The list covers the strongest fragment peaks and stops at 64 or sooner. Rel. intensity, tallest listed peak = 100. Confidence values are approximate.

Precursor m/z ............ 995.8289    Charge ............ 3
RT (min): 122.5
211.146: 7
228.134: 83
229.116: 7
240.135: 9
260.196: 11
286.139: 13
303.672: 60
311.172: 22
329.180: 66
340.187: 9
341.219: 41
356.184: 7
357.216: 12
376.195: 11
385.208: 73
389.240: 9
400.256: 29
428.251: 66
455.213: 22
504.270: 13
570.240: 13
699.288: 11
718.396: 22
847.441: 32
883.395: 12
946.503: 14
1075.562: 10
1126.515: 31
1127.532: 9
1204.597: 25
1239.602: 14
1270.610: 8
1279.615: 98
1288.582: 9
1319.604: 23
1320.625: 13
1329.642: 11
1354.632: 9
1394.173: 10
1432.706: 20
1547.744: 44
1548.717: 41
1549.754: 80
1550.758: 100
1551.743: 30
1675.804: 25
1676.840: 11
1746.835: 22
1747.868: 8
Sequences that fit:
#1 AKEVPELDDELAKDIDEEVETLDELK	very high, 99%
Modifications: none
Formula: C128H209N29O52
Error: +1.6 ppm
Explained intensity: 51%
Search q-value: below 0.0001
Organism: Streptococcus mutans
Stretches of unproven order: A1-E3, P5-E10, T21-L22, L25-K26
Peak labels: EV internal = 229.12 | y2 = 260.20 | b3-H2O = 311.17 | b3 = 329.18 | PEL internal = 340.19 | y3 = 389.24 | a4 = 400.26 | b4 = 428.25 | EVPE internal = 455.21 | y4 = 504.27 | PELDD internal = 570.24 | y6 = 718.40 | y7 = 847.44 | y8 = 946.50 | y9 = 1075.56 | b10 = 1126.52 | y10 = 1204.60 | b11 = 1239.60 | y22-H2O 2+ = 1270.61 | y22 2+ = 1279.62 | y11 = 1319.60 | y23-NH3 2+ = 1320.63 | b24-H2O 2+ = 1354.63 | y12 = 1432.71 | y13 = 1547.74 | y14 = 1675.80 | y15 = 1746.84

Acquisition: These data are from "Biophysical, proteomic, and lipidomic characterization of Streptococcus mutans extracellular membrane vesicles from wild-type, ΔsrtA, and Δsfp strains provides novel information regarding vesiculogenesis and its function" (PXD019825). Organism of origin: Streptococcus mutans serotype C. Protease: trypsin. The spectra were recorded on Q Exactive HF.